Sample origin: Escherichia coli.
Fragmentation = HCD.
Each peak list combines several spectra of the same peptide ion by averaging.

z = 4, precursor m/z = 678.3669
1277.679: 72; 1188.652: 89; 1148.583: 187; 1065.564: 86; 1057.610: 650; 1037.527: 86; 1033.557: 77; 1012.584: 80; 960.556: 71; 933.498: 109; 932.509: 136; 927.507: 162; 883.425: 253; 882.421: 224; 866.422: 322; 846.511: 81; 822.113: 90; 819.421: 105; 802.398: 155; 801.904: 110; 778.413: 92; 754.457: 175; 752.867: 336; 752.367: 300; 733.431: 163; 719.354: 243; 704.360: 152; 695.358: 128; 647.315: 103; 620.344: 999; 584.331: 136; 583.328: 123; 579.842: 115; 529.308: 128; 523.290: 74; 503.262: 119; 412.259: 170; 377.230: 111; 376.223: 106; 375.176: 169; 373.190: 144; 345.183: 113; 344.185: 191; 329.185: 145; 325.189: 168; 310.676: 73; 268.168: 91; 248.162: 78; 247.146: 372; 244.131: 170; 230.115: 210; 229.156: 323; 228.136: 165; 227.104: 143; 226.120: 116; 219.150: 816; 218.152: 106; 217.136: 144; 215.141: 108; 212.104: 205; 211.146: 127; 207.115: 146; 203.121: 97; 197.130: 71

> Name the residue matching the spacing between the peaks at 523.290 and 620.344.
Difference 97.054, in line with proline (P) (residue mass 97.053).

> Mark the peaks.
248.162 y2; 376.223 y3; 523.290 y4; 620.344 y5; 310.676 y5^2+; 733.431 y6; 846.511 y7; 960.556 y8; 1057.610 y9; 529.308 y9^2+; 1188.652 y10; 822.113 y21^3+; 247.146 b2; 1065.564 b9; 219.150 a2; 325.189 internal PNL; 345.183 internal TDK; 373.190 internal PFQ; 375.176 internal DKM

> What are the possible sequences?
VFMVDRFGLLTDKMPNLLPFQTK
Probability correct: 99%
Alternatives: n/a

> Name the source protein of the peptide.
NAD-dependent malic enzyme (maeA, P26616), residues 332 to 354.

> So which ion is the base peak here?
m/z 620.344: y5, the last 5 residues (PFQTK), charge 1+.